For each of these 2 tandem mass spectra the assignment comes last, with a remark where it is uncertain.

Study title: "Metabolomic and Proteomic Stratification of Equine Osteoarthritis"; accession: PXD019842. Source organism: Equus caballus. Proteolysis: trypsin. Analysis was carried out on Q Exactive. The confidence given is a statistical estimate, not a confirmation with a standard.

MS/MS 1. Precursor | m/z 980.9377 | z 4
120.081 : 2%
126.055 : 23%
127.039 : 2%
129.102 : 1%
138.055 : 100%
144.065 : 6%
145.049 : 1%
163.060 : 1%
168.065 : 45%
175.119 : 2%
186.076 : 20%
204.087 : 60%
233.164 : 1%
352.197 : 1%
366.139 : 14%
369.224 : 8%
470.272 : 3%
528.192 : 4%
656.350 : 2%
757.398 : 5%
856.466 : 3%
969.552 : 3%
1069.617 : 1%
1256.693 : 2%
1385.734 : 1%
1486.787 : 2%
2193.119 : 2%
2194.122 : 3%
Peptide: no reliable match

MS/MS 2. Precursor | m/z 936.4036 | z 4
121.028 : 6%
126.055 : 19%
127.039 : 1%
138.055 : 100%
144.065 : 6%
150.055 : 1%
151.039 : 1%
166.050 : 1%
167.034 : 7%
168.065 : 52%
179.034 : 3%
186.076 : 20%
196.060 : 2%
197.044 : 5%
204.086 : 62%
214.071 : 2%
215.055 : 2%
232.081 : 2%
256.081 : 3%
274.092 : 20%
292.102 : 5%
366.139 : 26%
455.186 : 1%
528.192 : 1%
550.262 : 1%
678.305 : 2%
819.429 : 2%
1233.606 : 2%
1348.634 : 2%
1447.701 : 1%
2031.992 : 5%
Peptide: unidentified